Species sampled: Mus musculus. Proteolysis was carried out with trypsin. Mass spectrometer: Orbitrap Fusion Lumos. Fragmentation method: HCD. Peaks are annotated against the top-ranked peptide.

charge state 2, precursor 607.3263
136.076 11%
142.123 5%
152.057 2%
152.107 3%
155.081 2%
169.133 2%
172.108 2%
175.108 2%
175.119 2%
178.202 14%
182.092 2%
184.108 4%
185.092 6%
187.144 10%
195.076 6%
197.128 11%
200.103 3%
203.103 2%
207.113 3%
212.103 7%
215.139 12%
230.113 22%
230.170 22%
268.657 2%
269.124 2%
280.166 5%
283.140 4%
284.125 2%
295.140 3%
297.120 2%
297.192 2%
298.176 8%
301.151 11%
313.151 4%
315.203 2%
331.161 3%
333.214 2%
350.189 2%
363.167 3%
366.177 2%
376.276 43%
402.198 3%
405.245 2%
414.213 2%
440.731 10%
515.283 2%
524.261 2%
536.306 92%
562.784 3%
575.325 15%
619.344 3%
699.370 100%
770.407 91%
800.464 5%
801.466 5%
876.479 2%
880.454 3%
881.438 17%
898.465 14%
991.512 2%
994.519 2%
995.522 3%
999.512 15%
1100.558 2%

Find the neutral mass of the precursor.
Using (m/z − 1.00728) × 2, the mass is 1212.638 Da.

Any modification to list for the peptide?
Yes, the peptide carries carbamidomethylation on C7 and a TMT 6/10/11-plex tag on K8.

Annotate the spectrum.
136.076: immonium Y, 172.108: internal-QA-28, 175.108: internal-TT-28, 185.092: internal-TT-18, 187.144: a2, 197.128: b2-18, 200.103: internal-QA, 203.103: internal-TT, 212.103: internal-TQ-18, 215.139: b2, 230.113: internal-TQ, 230.170: tag ion, 283.140: internal-TQA-18, 298.176: b3-18, 301.151: internal-TQA, 313.151: internal-TTQ-18, 331.161: internal-TTQ, 363.167: internal-QAY, 376.276: y1, 402.198: internal-TTQA, 515.283: b5, 536.306: y2, 699.370: y3, 770.407: y4, 881.438: y5-17, 898.465: y5, 999.512: y6, 1100.558: y7

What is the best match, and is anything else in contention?
LTTQAYC(cam)K(tmt)
Assignment confidence: 99%

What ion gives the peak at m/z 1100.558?
That peak, m/z 1100.558, is y7: the last 7 residues (TTQAYCK), charge 1+.

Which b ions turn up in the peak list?
b2 and b5.